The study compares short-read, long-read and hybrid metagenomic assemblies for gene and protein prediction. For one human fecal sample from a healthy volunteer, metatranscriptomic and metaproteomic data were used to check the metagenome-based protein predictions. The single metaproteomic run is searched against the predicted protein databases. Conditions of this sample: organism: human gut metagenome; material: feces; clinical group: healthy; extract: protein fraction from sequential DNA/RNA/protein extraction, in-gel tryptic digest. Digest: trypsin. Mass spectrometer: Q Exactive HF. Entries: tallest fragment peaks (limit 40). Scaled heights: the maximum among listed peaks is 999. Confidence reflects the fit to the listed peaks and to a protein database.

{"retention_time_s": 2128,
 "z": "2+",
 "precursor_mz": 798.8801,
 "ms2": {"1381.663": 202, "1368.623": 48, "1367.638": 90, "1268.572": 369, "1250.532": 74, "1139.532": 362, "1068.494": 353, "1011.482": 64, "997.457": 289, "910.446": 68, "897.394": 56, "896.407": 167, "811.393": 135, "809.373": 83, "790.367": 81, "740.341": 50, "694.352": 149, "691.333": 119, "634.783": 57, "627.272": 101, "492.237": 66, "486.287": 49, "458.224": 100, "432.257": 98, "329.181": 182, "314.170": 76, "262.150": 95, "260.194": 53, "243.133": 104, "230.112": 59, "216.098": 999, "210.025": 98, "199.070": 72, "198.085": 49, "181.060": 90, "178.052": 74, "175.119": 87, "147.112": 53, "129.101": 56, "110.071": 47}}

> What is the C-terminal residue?
K, lysine.

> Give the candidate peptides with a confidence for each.
SQIEAATSDFDREK, confident

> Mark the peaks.
147.112 -> y1, 432.257 -> y3, 694.352 -> y5, 809.373 -> y6, 896.407 -> y7, 997.457 -> y8, 1068.494 -> y9, 1139.532 -> y10, 1268.572 -> y11, 1381.663 -> y12, 691.333 -> y12(2+), 216.098 -> b2, 329.181 -> b3, 458.224 -> b4, 129.101 -> y1-18, 198.085 -> b2-18, 199.070 -> b2-17, 790.367 -> parent-17(2+), 243.133 -> IE internal, 314.170 -> IEA internal

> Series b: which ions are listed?
b2, b3 and b4.

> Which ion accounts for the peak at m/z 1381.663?
m/z 1381.663 is assigned as y12, that is, the last 12 residues (IEAATSDFDREK), charge 1+.

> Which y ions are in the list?
y1, y3, y5, y6, y7, y8, y9, y10, y11 and y12.